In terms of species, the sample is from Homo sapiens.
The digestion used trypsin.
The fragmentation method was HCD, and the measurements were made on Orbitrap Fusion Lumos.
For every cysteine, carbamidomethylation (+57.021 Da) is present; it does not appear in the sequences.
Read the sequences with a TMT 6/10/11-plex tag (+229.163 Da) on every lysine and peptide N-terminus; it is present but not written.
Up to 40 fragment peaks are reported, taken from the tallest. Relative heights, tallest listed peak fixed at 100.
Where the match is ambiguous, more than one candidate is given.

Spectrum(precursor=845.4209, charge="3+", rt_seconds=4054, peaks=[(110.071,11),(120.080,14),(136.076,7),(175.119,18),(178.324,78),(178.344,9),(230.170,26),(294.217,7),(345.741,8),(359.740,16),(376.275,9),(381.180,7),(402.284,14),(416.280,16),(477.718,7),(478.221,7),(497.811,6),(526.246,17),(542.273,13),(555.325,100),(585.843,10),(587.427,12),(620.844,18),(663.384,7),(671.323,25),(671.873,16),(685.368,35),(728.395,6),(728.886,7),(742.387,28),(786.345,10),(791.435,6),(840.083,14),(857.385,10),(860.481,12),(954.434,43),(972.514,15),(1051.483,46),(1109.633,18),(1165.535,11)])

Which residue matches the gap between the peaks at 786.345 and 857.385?
Observed 71.040, residue mass 71.037, matched to alanine (A).

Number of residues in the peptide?
17 residues long.

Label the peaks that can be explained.
y1 +R = 175.12 | y4 +YFG = 542.27 | y5 +E = 671.32 | y6 +D = 786.35 | y7 +A = 857.39 | y8 +P = 954.43 | y8++ = 477.72 | y9 +P = 1051.48 | y9++ = 526.25 | y10 +N = 1165.54 | b1 +K = 587.43 | b1++ = 294.22 | b2++ +M = 359.74 | b3++ +L = 416.28 | b4++ +Y = 497.81 | b5 +D = 1109.63 | b5++ = 555.33 | b6++ +M = 620.84 | b7++ +E = 685.37 | b8++ +N = 742.39 | PPAD internal = 381.18 | imm F = 120.08 | imm Y = 136.08 | cleaved tag = 230.17 | y8++ isotope = 478.22

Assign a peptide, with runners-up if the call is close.
KMLYDMENPPADEYFGR
Reliability: high
Alternatives: none

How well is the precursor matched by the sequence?
We calculate m/z 845.4202, so the error is +0.9 ppm.

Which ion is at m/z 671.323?
The signal at m/z 671.323 corresponds to y5, namely the last 5 residues (EYFGR), charge 1+.